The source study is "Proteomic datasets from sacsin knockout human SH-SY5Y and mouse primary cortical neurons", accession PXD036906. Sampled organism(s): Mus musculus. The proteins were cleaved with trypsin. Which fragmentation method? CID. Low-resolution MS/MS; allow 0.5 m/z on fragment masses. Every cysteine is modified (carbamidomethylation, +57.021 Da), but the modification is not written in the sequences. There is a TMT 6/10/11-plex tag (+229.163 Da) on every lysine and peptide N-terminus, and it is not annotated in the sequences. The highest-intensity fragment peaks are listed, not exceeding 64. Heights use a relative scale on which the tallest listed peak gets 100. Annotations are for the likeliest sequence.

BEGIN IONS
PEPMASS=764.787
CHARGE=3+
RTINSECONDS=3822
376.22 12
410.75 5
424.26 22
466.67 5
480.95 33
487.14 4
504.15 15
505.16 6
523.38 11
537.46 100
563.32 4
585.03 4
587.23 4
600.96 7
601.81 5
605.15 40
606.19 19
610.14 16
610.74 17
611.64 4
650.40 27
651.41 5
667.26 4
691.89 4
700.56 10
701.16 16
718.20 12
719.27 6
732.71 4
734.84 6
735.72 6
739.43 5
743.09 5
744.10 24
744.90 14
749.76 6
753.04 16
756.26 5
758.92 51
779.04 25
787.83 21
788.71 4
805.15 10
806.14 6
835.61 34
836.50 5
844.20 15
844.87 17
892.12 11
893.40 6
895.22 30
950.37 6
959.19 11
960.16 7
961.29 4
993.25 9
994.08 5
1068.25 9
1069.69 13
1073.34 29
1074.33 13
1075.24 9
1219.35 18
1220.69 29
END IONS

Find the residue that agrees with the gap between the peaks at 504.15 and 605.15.
gap=101.00; residue=threonine (T); residue mass=101.05

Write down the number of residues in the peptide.
Residue count: 14.

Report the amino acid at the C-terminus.
Lysine, written K.

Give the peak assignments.
376.22 [y1+], 424.26 [b3++], 480.95 [b4++], 487.14 [y2-NH3+], 504.15 [y2+], 505.16 [y2+ 13C], 537.46 [b5++], 605.15 [y3+], 606.19 [y3+ 13C], 610.74 [y9++], 650.40 [b7++], 700.56 [b8++], 718.20 [y4+ or b2+], 744.10 [b9++], 758.92 [precursor-H2O+++], 787.83 [y12++ or b10++], 805.15 [y5+], 806.14 [y5+ 13C], 844.20 [b11++ or y13-H2O++], 892.12 [y6+], 895.22 [b12++], 959.19 [b13++], 993.25 [y7+], 994.08 [y7+ 13C], 1073.34 [b5+], 1074.33 [b5+ 13C], 1219.35 [y9+]

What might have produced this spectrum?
{"KMELLPETSSLTQK": "secure, 99%"}

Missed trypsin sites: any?
The missed-cleavage count is 1, with no cut after K1.

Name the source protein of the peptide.
Cilia- and flagella-associated protein 36 (Cfap36, Q8C6E0), residues 230 to 243.